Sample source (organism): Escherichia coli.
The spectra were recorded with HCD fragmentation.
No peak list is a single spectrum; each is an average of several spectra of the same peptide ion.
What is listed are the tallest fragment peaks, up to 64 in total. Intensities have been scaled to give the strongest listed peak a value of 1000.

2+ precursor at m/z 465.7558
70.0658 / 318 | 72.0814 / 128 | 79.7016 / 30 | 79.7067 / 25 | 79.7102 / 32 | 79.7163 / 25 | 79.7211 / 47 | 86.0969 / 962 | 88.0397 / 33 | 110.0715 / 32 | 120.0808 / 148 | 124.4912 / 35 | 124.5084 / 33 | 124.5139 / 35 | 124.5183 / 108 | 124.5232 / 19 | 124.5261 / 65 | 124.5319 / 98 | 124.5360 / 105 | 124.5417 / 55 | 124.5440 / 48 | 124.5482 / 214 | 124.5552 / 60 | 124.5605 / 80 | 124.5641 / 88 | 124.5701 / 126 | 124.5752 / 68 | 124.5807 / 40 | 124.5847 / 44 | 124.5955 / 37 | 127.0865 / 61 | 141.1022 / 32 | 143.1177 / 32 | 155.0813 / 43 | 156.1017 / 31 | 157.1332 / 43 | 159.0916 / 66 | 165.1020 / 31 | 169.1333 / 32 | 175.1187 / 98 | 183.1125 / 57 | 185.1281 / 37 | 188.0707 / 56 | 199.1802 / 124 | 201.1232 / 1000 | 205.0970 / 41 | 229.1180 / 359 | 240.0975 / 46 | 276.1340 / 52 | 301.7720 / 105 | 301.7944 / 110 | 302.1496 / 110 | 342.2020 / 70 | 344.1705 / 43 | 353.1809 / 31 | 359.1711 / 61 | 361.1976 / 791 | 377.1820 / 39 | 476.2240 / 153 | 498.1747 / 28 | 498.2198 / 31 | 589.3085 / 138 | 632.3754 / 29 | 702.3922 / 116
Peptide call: DLLIDWR - 0.99
Formula: C43H67N11O12
Calculated mass: 929.4971 Da
Intensity explained: 53%
Identified fragments: 201.1232: a2; 86.0969: Imm-L/I; 361.1976: y2; 229.1180: b2; 476.2240: y3; 589.3085: y4; 702.3922: y5; 175.1187: y1; 342.2020: b3; 159.0916: Imm-W; 344.1705: y2-NH3; 88.0397: a1